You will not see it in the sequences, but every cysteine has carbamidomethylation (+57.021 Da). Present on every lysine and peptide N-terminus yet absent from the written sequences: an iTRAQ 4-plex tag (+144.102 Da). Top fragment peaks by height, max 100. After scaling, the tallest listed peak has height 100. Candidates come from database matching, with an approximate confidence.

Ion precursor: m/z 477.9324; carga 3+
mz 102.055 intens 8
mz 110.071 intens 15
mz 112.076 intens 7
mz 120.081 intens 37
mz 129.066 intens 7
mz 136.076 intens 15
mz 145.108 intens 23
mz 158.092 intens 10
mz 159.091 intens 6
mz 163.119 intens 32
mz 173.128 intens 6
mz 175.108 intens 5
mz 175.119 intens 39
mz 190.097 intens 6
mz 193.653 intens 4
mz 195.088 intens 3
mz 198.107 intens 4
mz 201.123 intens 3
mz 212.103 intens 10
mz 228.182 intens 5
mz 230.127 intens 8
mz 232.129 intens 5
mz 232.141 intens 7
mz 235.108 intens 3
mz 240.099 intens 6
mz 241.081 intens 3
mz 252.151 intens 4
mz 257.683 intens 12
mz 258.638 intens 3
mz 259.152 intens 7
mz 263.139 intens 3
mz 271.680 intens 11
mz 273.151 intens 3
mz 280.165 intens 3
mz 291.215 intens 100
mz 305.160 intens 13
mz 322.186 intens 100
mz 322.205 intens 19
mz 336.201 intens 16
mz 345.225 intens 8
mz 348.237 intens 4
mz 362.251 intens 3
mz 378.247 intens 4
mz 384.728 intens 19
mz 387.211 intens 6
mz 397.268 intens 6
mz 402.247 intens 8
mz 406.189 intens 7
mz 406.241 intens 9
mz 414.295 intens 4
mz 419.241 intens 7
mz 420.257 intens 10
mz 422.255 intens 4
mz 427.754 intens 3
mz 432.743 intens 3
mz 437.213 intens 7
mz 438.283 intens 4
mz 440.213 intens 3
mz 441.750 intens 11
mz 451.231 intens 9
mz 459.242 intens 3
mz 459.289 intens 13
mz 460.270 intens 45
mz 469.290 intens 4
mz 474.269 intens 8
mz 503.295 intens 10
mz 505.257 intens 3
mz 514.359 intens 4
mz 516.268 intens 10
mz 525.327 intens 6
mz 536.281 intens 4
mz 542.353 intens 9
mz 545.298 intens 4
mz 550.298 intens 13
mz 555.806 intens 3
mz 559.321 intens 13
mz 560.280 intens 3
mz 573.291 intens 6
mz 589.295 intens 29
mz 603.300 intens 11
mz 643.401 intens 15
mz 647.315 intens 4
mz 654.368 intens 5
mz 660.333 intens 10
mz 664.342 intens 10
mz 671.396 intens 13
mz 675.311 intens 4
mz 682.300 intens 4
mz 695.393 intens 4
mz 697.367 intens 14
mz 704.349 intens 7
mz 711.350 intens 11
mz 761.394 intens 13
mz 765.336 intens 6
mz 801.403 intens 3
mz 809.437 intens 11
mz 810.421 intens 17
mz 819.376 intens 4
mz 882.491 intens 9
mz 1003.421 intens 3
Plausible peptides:
* RLQEPNLDFR 99%
Elemental formula: C60[13C]3H102N19[15N]O18
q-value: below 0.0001
Residues the ladder does not order: R1-L2
Labelled peaks: 102.06 -> immonium E, 120.08 -> immonium F, 145.11 -> tag ion, 158.09 -> y_1-17, 175.12 -> y_1, 271.68 -> b_3^2+, 305.16 -> y_2-17, 322.19 -> y_2, 336.20 -> b_4^2+, 384.73 -> b_5^2+, 397.27 -> b_2-17, 414.30 -> b_2, 432.74 -> b_6-18^2+, 437.21 -> y_3, 440.21 -> PNLD internal, 441.75 -> b_6^2+, 514.36 -> a_3, 525.33 -> b_3-17, 542.35 -> b_3, 550.30 -> y_4, 555.81 -> b_8^2+, 643.40 -> a_4, 647.32 -> y_5-17, 654.37 -> b_4-17, 664.34 -> y_5, 671.40 -> b_4, 761.39 -> y_6, 882.49 -> b_6

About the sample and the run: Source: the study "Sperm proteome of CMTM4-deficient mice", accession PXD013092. Organism: Mus musculus. Sample details: material: sperm; itraq mix: Cmtm4 knockout and wild type. Digestion protease: trypsin. Run on Q Exactive.